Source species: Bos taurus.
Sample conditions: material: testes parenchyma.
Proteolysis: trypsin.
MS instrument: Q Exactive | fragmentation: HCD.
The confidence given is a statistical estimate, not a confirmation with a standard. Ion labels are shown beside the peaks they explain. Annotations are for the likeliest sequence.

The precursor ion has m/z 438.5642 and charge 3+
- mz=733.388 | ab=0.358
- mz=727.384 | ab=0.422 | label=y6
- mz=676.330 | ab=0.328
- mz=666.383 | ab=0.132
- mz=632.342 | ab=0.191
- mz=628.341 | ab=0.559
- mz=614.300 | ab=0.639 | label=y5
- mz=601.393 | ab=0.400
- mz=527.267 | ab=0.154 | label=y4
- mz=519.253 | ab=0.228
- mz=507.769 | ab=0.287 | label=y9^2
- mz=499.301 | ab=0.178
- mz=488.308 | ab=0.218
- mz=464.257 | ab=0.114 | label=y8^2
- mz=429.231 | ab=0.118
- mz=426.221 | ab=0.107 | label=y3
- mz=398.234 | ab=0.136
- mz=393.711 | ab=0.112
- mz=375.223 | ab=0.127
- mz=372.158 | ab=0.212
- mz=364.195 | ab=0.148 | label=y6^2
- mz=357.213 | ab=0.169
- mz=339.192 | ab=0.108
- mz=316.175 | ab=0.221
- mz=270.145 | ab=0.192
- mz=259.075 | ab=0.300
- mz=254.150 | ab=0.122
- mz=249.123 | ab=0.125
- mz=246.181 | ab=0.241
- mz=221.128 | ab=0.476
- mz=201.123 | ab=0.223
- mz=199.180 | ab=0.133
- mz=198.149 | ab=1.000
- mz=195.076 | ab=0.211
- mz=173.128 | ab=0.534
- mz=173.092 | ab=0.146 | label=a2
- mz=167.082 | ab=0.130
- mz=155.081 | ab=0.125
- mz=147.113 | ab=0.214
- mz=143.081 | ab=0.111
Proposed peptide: EAVSSLLSTHNR [firm]
Mods: none; Monoisotopic mass: 1312.6735 Da; Precursor error: -2.1 ppm; Share of listed intensity explained: 20%; Backbone bonds with an ion: 6 of 11; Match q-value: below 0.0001
Looks chimeric with: AATLEGWK (2+, m/z 438.23): 143.081 = b2, 147.113 = y1, 357.213 = b4, 519.253 = y4, 632.342 = y5, 733.388 = y6